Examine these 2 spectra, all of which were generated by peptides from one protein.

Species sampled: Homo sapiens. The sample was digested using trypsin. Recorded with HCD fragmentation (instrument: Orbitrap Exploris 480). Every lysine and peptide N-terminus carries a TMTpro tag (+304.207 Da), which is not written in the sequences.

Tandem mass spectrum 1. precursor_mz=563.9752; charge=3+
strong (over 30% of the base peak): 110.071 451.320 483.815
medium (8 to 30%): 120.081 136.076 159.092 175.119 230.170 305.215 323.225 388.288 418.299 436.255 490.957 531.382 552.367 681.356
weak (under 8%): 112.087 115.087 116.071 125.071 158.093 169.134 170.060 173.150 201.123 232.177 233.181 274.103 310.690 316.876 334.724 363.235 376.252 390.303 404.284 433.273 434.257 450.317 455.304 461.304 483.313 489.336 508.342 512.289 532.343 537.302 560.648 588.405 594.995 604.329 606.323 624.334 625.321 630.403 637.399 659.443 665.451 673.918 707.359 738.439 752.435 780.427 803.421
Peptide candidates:
1) MTSGVTGDWK	0.99
Explained peaks:
159.092: imm(W)
274.103: int(TGD)
305.215: whole tag
310.690: y2-NH3++
436.255: b1+
451.320: y1+
537.302: b2+
606.323: b3-H2O+
624.334: b3+
637.399: y2+
681.356: b4+
752.435: a5+
780.427: b5+

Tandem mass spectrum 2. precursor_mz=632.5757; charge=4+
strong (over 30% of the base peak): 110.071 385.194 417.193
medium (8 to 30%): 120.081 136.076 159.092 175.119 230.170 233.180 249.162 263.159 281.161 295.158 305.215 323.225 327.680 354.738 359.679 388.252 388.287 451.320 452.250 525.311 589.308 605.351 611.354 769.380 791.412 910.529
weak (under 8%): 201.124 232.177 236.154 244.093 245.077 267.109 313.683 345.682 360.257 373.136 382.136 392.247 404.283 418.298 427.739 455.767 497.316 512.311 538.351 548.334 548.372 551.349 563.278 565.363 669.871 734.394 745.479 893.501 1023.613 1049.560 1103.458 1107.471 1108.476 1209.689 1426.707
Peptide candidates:
1) M[Oxidation]HEDINEEWISDKTR	0.99
Explained peaks:
110.071: imm(H)
159.092: imm(W)
175.119: y1+
201.124: int(IS)
244.093: int(NE)
245.077: int(ED)
267.109: int(HE)
295.158: b2++
305.215: whole tag
354.738: y3++
359.679: b3++
373.136: int(NEE)
382.136: int(HED)
417.193: b4++
452.250: b1+
455.767: y5++
512.311: y6++
525.311: b2-CH4SO+
548.334: int(DK)
589.308: b2+
605.351: y7++
669.871: y8++
734.394: y9++
769.380: b4-CH4SO+
791.412: y10++
893.501: y5-NH3+
910.529: y5+
1023.613: y6+
1209.689: y7+

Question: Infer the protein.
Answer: NADH-ubiquinone oxidoreductase 75 kDa subunit, mitochondrial (NDUFS1, P28331).

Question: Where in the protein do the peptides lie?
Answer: MHEDINEEWISDKTR (277-291), MTSGVTGDWK (502-511).

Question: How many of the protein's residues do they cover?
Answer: 25 of its 727 residues (3%).